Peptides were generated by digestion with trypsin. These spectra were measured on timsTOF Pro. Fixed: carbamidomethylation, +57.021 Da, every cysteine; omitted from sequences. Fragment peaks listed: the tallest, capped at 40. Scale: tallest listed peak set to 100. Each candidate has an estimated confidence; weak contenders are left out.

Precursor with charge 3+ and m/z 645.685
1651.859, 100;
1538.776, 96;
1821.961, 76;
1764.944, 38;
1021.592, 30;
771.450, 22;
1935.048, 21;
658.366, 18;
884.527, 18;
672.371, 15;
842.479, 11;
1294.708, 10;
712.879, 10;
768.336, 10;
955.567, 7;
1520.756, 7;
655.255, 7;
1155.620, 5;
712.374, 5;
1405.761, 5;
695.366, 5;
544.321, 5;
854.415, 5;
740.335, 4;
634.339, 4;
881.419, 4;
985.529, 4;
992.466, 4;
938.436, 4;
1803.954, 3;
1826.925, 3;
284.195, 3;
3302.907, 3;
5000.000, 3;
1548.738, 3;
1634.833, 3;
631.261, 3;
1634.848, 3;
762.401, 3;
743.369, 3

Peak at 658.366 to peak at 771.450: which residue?
The step is 113.084; leucine or isoleucine (L/I) has residue mass 113.084 and matches it.

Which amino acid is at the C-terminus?
Arginine (R)

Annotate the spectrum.
1651.859,y13
1538.776,y12
1821.961,y15
1764.944,y14
1021.592,y8
771.450,y6
1935.048,parent
658.366,y5
884.527,y7
1294.708,y10
1520.756,y12-H2O
712.374,y11²⁺
544.321,y4
1803.954,y15-H2O
284.195,b3
1634.833,y13-NH3

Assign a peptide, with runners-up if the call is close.
LGILDECLHLLNQIQR, probability 0.99

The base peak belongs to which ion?
Peak m/z 1651.859 -> y13: the last 13 residues (LDECLHLLNQIQR), charge 1+.